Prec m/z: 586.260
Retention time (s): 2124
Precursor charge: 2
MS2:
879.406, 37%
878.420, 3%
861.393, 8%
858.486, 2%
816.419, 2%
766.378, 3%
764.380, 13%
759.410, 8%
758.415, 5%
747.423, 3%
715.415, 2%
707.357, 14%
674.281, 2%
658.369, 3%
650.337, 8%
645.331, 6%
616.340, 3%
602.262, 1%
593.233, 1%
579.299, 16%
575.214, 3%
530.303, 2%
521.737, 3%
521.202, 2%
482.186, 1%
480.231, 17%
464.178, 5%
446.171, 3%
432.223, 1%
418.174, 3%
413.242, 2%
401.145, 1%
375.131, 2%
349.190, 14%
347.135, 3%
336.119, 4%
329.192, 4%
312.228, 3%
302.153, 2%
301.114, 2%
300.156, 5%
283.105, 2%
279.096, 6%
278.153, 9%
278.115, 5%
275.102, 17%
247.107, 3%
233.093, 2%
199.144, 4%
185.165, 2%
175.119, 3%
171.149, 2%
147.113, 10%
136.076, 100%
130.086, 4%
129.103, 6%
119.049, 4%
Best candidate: (carb)-SYNGGAVMAMK, probability 0.90
Intensity explained: 58%; Protein match: Proteasome subunit beta type-3 (PSMB3, P49720); Location: 5-15; Residues whose order the peaks leave open: S1-Y2
Fragment matches: Imm-Y 136.08 | y4 480.23 | y5 579.30 | y3 349.19 | y7 707.36 | y8 764.38 | y1 147.11 | y2 278.15 | y6 650.34 | y9-NH3 861.39 | y1-H2O 129.10 | int(YN) 278.12 | y1-NH3 130.09 | y9 878.42 | int(AVM) 302.15 | b6 593.23

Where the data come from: Sample organism: Homo sapiens. For these spectra the fragmentation method was HCD.